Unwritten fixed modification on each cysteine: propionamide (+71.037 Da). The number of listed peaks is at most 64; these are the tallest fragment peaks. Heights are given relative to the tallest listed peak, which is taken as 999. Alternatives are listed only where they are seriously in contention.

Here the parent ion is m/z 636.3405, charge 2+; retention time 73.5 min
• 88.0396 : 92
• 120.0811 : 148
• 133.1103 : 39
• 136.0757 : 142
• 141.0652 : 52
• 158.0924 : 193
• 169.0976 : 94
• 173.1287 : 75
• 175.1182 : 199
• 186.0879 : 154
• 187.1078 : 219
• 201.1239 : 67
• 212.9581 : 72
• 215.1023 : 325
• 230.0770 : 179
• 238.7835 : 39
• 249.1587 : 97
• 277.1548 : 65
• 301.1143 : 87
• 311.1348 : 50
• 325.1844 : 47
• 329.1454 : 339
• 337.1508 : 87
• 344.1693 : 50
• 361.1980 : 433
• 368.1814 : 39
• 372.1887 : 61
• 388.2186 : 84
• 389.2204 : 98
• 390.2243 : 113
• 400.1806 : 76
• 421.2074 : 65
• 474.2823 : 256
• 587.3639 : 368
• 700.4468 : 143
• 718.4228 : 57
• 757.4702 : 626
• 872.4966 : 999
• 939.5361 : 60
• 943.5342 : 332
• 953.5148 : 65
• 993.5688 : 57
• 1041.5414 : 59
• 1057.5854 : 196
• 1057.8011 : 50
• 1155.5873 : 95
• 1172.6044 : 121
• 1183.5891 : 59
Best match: VDNADGLLIWR (prob. 99%)
Molecular formula: C57H90N16O17; Precursor error: -0.4 ppm; Explained intensity: 75%; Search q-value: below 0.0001
What each peak is:
imm(D): 88.04
y1-NH3: 158.09
y1: 175.12
internal-NA: 186.09
a2: 187.11
b2: 215.10
internal-DN: 230.08
internal-DNA: 301.11
b3-H2O: 311.13
b3: 329.15
y2-NH3: 344.17
y2: 361.20
a4: 372.19
b4: 400.18
y3: 474.28
y4: 587.36
y5: 700.45
y6: 757.47
y7: 872.50
y8: 943.53
y9: 1057.59
y10-NH3: 1155.59
y10: 1172.60

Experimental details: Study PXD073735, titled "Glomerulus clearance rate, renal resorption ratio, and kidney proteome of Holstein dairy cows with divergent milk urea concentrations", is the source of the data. The sample analysed here came from Bos taurus. Sample conditions: strain: German Holstein; material: kidney cortex and medulla; medium: total mixed ration, 15% crude protein. The enzyme used for digestion was trypsin. Which instrument? Q Exactive HF.